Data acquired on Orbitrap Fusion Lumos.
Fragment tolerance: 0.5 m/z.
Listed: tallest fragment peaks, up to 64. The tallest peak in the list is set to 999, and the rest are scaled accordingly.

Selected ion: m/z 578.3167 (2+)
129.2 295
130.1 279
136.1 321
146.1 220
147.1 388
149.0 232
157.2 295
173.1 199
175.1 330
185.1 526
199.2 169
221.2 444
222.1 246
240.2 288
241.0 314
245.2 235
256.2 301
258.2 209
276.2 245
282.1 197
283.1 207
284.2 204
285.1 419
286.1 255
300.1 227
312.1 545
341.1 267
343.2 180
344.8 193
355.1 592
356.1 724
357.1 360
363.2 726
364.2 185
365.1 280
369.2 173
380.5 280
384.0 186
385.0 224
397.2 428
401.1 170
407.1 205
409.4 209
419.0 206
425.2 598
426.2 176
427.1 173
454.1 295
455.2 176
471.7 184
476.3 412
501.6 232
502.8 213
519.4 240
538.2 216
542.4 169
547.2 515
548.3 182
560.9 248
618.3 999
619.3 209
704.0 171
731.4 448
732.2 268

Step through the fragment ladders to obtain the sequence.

Neutral mass 1154.619 Da (precursor m/z 578.3167, 2+).

y ions: C-terminus first, starting mass water plus a proton (19.018):
y1 147.1: +128.1 = K/Q
y2 276.2: +129.1 = E
y3 363.2: +87.0 = S
y4 476.3: +113.1 = L/I
y5 547.2: +70.9 = A
y6 618.3: +71.1 = A
y7 731.4: +113.1 = L/I
MH+ - last y ion: 424.2 = a stretch of undetermined residues

b series, N-terminal residue first, counted from a proton (1.007):
b2 241.0: +240.0 = a gap that could be C + H
b3 312.1: +71.1 = A
b4 425.2: +113.1 = L/I
b5 538.2: +113.0 = L/I

Sequence with mass gaps: [gap 240.0]ALLAALSE(K/Q). Mass does not tell L from I, so L stands for either.

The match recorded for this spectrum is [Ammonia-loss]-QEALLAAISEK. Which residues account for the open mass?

[Ammonia-loss]-QE weighs 240.075, for the gap of 240.0.
Whole peptide: calculated 1154.618 Da, measured 1154.619.

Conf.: near certain
Interpreted peaks: y1 (147.1), y2 (276.2), y3 (363.2), y4 (476.3), y5 (547.2), y6 (618.3), y7 (731.4), b2 (241.0), b3 (312.1), b4 (425.2), b5 (538.2), y3 M+1 (364.2), b4 M+1 (426.2), y5 M+1 (548.3), y6 M+1 (619.3), y7 M+1 (732.2)